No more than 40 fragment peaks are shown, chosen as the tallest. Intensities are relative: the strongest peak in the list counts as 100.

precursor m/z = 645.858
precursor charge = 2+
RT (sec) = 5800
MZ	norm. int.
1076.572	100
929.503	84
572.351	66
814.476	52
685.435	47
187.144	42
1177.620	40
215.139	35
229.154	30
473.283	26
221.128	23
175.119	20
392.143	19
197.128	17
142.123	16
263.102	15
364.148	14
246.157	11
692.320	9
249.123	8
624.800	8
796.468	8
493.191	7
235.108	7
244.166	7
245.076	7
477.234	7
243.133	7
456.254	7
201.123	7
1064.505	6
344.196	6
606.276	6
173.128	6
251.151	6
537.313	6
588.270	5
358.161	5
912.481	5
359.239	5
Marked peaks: 1076.572 y9 | 929.503 y8 | 572.351 y5 | 814.476 y7 | 685.435 y6 | 187.144 a2 | 1177.620 y10 | 215.139 b2 | 473.283 y4 | 221.128 int TF-CO | 175.119 y1 | 392.143 int FDE | 197.128 b2-H2O | 263.102 int FD | 364.148 int TFD | 246.157 y2 | 249.123 int TF | 796.468 y7-H2O | 493.191 int TFDE | 235.108 int FD-CO | 245.076 int DE | 477.234 b4 | 243.133 int EI | 456.254 y4-NH3 | 344.196 b3-H2O | 606.276 b5 | 588.270 b5-H2O | 358.161 int DEI | 912.481 y8-NH3 | 359.239 y3
Call: ITFDEIVNIAR
Match confidence: confident, 99%
Mods: none | Chemical formula: C58H95N15O18 | Intensity explained: 88% | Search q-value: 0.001 | Measured neutral mass: 1289.701 Da | Specificity: one end was not made by the enzyme | Stretches of unproven order: none

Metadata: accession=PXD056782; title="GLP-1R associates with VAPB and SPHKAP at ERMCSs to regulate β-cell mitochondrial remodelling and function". Material from Rattus norvegicus was analysed. Protease for the digest: trypsin. Instrument = Q Exactive; fragmentation = HCD.